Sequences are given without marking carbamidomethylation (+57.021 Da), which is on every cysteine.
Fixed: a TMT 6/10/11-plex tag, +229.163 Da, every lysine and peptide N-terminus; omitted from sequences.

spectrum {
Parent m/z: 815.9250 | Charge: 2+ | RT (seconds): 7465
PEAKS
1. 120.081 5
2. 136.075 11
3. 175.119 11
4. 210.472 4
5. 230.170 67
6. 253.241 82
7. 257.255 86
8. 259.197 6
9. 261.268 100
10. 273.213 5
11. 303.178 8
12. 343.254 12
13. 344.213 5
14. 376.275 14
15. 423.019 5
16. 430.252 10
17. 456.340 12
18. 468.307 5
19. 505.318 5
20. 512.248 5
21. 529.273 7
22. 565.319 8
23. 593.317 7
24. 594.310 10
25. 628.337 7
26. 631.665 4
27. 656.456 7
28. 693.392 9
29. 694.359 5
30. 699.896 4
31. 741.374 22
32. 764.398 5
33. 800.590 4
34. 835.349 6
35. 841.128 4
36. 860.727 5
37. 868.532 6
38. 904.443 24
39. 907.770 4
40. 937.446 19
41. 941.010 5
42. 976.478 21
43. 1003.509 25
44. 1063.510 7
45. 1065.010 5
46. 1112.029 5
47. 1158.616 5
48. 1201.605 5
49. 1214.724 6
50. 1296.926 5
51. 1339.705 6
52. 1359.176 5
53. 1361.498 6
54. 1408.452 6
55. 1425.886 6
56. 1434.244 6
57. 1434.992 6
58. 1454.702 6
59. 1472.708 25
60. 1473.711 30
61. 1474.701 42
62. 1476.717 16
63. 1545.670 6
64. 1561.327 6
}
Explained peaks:
m/z 175.119: y1
m/z 303.178: y2
m/z 529.273: y4
m/z 628.337: y5
m/z 594.310: b4
m/z 741.374: b5
m/z 904.443: b6
m/z 1003.509: b7
m/z 512.248: y4-17
m/z 259.197: a1
m/z 120.081: immonium F
m/z 136.075: immonium Y
m/z 230.170: cleaved tag
Candidates, best first:
* GSGYFYVVPEQR (prob. 99%)
PTMs: only the fixed ones
Calculated mass: 1629.8354 Da
Precursor error: +0.0 ppm
Share of listed intensity explained: 24%
Cleavages seen: 7 of 11
Neutral mass: 1629.835 Da
Order taken from the database: G1-Y4, P9-E10
Likely co-fragmented peptide: LIISPDGSDEK, 2+, precursor 816.47. Ions: y1 376.275, b2 456.340, y2 505.318, b4 656.456, y5 764.398, b6 868.532, y7 976.478, y8 1063.510

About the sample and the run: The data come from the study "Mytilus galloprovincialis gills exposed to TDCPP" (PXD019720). The biological source of the sample is Mytilus galloprovincialis. Conditions of this sample: run type: fraction series; material: gills; mixed conditions: control, solvent control (acetone) and TDCPP 10 µg/L at 7 and 28 days; extract: high pH reversed-phase peptide fraction; fraction: fraction 4. The protease used was trypsin. These spectra were measured on LTQ Orbitrap Elite.